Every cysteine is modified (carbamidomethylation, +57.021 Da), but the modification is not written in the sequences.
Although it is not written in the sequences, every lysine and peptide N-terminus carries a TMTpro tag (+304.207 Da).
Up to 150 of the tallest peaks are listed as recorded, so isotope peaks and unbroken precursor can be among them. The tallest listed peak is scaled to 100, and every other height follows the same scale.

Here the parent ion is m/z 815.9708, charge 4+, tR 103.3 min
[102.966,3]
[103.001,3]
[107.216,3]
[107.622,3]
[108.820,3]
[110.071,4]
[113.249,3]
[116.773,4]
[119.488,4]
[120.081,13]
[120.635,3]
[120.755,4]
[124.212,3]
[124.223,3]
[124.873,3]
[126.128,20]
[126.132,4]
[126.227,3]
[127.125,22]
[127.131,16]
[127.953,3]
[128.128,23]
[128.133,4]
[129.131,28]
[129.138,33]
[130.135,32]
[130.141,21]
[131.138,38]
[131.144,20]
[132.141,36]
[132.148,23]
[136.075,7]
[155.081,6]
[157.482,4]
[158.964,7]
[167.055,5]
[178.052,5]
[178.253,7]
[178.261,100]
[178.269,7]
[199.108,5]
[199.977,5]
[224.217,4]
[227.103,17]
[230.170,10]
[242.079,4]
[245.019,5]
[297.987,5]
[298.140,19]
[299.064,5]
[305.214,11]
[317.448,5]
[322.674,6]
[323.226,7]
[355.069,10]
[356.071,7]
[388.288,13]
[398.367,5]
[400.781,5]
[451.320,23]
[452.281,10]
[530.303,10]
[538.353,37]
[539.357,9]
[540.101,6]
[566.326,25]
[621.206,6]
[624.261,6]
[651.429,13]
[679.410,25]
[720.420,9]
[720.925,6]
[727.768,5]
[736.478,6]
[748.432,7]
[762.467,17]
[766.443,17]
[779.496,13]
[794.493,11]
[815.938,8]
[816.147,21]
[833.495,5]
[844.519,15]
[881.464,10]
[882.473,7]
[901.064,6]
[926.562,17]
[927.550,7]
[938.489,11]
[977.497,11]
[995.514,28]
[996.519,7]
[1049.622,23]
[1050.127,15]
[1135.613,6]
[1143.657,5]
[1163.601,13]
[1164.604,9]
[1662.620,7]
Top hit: FNISN[Deamidated]GGPAPEAITDKIFQISK, probability 0.90
Mods: deamidation on N5 | Molecular formula: C130[13C]21H241N29[15N]6O43 | Mass error: +8.2 ppm | Matched intensity: 66% | Species: Mus musculus | Observed mass: 3259.854 Da | Residues whose order the peaks leave open: P8-A9, P10-A12, T14-D15, K16-I17
Ions assigned:
120.081,F immonium
126.128,tag reporter
126.132,tag reporter
127.125,tag reporter
127.131,tag reporter
128.128,tag reporter
128.133,tag reporter
129.131,tag reporter
129.138,tag reporter
130.135,tag reporter
130.141,tag reporter
131.138,tag reporter
131.144,tag reporter
132.141,tag reporter
132.148,tag reporter
155.081,internal GP
199.108,internal PE-CO
227.103,internal PE
298.140,internal APE
305.214,tag ion
451.320,y1
452.281,b1
538.353,y2
539.357,y2 13C
566.326,b2
651.429,y3
679.410,b3
736.478,y7^2
748.432,b4-H2O
762.467,y4-NH3
766.443,b4
779.496,y4
844.519,y9^2
881.464,b5
882.473,b5 13C
901.064,y10^2
926.562,y5
938.489,b6
977.497,b7-H2O
995.514,b7
996.519,b7 13C
1049.622,y13^2
1050.127,y13^2 13C
1135.613,a9
1163.601,b9
1164.604,b9 13C

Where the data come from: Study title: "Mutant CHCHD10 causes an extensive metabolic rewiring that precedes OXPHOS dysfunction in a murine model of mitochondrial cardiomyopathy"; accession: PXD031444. The sample was prepared from Mus musculus. Experimental condition: material: heart. Enzyme: trypsin. Acquisition: HCD on Orbitrap Fusion Lumos.